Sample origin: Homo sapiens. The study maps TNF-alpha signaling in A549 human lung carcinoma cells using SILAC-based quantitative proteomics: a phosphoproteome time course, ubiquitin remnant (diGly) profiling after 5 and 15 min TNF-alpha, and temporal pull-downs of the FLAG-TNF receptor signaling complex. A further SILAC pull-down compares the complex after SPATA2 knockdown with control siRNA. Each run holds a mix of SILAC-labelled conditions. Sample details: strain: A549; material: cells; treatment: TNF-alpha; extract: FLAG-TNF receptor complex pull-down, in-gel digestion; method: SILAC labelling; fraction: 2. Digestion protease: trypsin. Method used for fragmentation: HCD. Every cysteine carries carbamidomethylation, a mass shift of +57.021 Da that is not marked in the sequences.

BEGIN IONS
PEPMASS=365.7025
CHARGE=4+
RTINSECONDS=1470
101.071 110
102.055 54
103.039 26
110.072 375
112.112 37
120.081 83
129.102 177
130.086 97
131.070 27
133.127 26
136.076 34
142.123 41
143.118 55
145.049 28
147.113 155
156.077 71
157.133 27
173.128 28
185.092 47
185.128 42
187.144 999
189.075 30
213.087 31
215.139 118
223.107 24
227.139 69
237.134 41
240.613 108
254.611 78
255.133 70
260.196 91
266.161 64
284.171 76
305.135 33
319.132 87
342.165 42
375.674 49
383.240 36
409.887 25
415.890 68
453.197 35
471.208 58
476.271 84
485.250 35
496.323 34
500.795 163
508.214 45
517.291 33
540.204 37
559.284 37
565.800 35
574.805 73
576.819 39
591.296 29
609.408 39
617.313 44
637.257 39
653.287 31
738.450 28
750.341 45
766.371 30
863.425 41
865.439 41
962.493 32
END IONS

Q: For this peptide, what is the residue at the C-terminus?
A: The residue is lysine (K).

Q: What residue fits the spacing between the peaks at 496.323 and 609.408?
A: Gap 113.085: leucine or isoleucine (L/I), residue mass 113.084.

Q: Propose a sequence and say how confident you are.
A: TLPDGTHELIVHK
ID confidence: confident, 99%
Next best: none found

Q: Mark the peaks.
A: 147.113 y1 +K | 284.171 y2 +H | 383.240 y3 +V | 496.323 y4 +I | 609.408 y5 +L | 738.450 y6 +E | 517.291 y9(2+) +GTH | 574.805 y10(2+) +D | 415.890 y11(3+) +P | 215.139 b2 +TL | 129.102 y1-18 | 130.086 y1-17 | 266.161 y2-18 | 565.800 y10-18(2+) | 187.144 a2 | 185.092 int(PD-28) | 213.087 int(PD) | 237.134 int(VH) | 508.214 int(PDGTH) | 637.257 int(PDGTHE) | 102.055 immonium E | 110.072 immonium H

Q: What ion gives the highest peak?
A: The peak at m/z 187.144 is a2: the first 2 residues (TL), charge 1+, minus CO.

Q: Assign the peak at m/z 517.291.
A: That peak, m/z 517.291, is y9(2+): the last 9 residues (GTHELIVHK), charge 2+.